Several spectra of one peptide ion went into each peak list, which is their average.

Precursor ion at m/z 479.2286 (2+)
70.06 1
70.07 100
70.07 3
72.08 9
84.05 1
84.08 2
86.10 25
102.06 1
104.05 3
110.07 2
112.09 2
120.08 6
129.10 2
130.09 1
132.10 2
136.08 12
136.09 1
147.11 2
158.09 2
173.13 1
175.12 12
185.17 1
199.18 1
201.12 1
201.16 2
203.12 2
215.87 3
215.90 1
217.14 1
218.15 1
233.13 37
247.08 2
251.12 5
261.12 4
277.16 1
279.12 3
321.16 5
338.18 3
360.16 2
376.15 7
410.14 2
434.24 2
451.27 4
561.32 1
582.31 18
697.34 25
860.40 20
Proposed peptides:
#1 PYDMLYR (prob. 0.99)
Formula: C44H64N10O12S
Matched intensity: 84%
Peak assignments:
mz,ion
70.07,imm(P)
86.10,imm(L/I)
104.05,imm(M)
112.09,imm(R-NH3)
136.08,imm(Y)
158.09,y1-NH3+
175.12,y1+
233.13,a2+
247.08,internal-DM
261.12,b2+
277.16,internal-LY
321.16,y2-NH3+
338.18,y2+
360.16,internal-DML
376.15,b3+
410.14,internal-YDM
434.24,y3-NH3+
451.27,y3+
582.31,y4+
697.34,y5+
860.40,y6+

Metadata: Organism of origin: Escherichia coli. Fragmentation technique: HCD.